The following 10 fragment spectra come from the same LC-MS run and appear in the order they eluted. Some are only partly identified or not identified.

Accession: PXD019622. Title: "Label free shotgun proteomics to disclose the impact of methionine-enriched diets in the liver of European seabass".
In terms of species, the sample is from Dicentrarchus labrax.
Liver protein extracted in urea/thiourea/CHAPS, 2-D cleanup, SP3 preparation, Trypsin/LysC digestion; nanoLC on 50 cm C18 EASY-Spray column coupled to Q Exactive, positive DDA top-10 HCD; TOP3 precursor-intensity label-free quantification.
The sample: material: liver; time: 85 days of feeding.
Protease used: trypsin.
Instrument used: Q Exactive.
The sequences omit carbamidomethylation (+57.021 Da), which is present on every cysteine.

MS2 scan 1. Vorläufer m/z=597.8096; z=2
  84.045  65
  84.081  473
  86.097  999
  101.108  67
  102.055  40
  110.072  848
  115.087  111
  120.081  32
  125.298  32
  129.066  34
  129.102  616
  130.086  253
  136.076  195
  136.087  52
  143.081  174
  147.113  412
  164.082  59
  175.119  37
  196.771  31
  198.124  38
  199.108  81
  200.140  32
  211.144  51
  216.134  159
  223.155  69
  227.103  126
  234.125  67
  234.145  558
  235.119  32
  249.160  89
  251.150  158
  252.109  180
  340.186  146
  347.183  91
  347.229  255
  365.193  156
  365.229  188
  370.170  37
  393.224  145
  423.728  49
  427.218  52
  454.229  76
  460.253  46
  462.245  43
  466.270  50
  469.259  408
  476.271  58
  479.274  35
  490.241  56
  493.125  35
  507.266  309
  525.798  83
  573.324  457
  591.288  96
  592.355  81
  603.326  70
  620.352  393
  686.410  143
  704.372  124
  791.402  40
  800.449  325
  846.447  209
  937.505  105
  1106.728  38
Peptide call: no confident match
Several fragments fit a peptide of similar m/z: AALHNLPEISK [z=2] - b2 143.08, y1 147.11, y2 234.15, y3 347.23, b4 393.22, y4 476.27, b5 507.27, y5 573.32, b6 620.35, y6 686.41, y7 800.45, b8 846.45, y8 937.51

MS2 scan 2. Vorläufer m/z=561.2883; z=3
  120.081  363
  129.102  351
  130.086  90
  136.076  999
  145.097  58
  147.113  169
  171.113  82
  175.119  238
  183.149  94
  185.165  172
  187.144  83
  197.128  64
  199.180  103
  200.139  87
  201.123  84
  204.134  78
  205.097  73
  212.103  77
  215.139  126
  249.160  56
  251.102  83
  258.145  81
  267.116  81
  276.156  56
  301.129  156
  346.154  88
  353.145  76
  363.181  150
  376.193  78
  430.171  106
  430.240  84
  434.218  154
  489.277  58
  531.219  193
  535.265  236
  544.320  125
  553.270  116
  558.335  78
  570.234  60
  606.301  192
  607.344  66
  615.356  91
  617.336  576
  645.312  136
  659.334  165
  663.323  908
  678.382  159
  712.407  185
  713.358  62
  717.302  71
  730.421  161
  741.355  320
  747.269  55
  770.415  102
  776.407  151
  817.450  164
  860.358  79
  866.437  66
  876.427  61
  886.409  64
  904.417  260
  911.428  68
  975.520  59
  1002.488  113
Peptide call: unassigned
Several fragments fit a peptide of similar m/z: FGTSLGALSGGR [z=2] - y1 175.12, b2 205.10, y4 376.19, y5 489.28, y7 617.34, y8 730.42, y9 817.45, y11 975.52

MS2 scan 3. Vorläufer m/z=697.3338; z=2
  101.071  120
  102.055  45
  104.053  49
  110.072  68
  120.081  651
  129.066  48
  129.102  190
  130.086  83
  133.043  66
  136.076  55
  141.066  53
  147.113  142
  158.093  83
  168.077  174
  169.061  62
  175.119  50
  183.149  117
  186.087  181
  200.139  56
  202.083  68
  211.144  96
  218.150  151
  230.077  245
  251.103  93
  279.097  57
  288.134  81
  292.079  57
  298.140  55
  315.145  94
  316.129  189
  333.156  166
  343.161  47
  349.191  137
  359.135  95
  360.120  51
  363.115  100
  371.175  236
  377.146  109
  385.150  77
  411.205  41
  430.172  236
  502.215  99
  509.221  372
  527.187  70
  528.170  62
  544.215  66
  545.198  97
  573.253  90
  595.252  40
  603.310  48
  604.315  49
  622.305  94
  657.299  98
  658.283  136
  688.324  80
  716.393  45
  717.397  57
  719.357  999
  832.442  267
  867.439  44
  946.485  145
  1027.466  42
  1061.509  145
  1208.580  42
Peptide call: unassigned

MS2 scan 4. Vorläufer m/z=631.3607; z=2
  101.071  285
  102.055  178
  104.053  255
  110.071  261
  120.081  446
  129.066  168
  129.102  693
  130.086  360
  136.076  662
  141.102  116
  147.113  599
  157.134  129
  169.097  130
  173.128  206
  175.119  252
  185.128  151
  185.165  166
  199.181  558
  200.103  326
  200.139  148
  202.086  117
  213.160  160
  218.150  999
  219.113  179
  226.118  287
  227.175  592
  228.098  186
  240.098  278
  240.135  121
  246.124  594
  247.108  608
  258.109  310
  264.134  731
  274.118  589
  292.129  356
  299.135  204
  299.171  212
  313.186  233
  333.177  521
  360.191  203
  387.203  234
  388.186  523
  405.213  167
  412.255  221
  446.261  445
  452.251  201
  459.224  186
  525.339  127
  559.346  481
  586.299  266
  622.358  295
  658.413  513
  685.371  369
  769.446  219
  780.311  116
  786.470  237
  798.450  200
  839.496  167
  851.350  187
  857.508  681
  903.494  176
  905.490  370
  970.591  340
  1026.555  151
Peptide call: no peptide assigned

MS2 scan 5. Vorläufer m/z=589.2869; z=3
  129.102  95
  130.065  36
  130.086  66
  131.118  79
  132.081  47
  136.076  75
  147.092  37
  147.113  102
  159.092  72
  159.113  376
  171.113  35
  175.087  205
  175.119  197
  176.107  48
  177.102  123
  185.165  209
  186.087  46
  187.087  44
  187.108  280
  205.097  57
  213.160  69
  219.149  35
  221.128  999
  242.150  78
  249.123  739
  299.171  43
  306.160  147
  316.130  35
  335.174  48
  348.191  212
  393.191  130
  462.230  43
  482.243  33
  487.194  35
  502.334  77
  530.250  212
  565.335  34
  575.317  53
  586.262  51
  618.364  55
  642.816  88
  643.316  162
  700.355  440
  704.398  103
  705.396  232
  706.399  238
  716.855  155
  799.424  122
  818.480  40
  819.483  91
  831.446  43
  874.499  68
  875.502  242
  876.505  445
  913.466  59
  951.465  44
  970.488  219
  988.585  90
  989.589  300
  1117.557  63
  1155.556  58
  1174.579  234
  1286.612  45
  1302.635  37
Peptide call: FWGSYRPQVYFGMK
Assignment confidence: tentative, 55%
Interpreted peaks:
y1-H2O: 129.10
y1-NH3: 130.09
imm Y: 136.08
y1: 147.11
imm W: 159.09
a2: 306.16
y3: 335.17
y4: 482.24
b10++: 642.82
y12++: 716.86

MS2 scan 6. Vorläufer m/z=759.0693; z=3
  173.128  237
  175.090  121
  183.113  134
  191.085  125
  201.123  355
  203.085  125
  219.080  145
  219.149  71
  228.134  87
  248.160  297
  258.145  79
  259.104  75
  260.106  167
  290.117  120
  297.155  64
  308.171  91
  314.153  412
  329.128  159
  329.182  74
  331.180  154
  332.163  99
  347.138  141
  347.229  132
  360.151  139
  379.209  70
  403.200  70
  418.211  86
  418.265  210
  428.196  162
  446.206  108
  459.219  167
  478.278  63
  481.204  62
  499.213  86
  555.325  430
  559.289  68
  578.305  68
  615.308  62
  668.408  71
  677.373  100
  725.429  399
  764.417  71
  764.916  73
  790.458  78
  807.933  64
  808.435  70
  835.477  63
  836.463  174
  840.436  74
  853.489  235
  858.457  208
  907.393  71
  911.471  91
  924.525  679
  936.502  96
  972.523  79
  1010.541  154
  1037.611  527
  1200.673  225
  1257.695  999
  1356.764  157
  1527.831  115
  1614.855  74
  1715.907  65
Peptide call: none found

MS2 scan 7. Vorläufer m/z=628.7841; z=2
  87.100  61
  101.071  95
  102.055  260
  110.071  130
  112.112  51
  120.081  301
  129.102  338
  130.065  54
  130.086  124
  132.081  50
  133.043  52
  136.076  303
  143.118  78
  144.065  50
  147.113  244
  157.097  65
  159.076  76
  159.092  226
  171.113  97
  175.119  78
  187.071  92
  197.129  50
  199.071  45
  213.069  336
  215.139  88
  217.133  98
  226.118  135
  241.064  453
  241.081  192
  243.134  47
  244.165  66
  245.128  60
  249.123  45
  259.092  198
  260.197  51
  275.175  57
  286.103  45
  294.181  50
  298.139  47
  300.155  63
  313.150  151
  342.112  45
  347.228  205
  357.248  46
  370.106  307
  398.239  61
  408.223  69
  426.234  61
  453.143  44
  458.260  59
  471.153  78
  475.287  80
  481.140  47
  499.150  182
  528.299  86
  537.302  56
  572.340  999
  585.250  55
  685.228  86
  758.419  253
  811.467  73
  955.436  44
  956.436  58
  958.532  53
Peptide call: unassigned

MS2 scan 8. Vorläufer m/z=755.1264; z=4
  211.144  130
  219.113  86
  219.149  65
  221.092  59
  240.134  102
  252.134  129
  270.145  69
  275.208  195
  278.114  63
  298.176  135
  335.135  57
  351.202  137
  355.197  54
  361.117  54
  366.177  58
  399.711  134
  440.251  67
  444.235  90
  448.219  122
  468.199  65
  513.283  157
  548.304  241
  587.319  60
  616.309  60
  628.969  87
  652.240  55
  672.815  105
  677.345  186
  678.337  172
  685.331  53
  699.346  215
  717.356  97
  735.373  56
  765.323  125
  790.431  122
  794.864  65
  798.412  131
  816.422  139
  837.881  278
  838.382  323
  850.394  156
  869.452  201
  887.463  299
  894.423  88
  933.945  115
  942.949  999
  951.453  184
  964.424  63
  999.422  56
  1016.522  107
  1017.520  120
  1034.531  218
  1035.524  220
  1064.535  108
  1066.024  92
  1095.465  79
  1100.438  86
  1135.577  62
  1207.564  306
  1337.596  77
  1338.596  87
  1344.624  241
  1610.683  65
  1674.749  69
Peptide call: unidentified

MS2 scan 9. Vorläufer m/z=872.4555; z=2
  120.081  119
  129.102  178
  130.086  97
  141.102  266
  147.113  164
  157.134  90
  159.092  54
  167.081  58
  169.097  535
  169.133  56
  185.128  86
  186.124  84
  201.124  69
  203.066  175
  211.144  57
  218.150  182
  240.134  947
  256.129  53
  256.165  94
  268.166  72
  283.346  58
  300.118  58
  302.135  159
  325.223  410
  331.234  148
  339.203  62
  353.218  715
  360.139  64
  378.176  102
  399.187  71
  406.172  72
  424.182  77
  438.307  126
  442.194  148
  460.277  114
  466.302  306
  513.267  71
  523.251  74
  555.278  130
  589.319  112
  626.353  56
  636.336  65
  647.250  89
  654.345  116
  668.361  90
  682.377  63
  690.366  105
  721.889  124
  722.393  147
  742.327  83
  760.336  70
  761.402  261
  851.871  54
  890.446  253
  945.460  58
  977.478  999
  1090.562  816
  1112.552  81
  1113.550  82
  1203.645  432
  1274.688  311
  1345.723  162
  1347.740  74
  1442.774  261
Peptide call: unidentified

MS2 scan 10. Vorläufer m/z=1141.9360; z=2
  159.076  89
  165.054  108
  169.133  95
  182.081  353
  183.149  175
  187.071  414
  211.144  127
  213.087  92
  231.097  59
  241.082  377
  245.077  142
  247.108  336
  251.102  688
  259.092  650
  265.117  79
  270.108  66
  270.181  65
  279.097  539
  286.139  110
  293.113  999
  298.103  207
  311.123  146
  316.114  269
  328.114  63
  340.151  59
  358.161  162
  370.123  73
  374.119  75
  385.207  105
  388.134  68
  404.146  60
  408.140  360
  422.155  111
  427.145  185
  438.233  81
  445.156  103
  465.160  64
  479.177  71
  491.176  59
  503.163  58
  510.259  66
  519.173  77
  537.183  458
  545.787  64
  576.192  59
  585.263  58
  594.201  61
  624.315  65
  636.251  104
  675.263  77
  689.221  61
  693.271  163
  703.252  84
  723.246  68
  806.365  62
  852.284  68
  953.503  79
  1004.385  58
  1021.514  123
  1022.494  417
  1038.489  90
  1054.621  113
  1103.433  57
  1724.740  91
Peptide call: DYEEVGLDSFDEEEEGEEY
Assignment confidence: fairly confident, 90%
Source protein: Tubulin alpha chain (LOC127378933, A0A8C4IV72)
Order taken from the database: D1-Y2, L7-E17
Interpreted peaks:
y1: 182.08
a2: 251.10
internal VGL: 270.18
b2: 279.10
internal EVG: 286.14
y2-H2O: 293.11
internal EEG-H2O: 298.10
y2: 311.12
internal EEG: 316.11
internal EEV-H2O: 340.15
internal EEV: 358.16
internal EEE-H2O: 370.12
internal DEE: 374.12
internal VGLD: 385.21
internal EEE: 388.13
b3: 408.14
y3-H2O: 422.16
internal EEEG: 445.16
internal DSFD: 465.16
y4-H2O: 479.18
internal DEEE: 503.16
b4-H2O: 519.17
b4: 537.18
b5: 636.25
b6-H2O: 675.26
b6: 693.27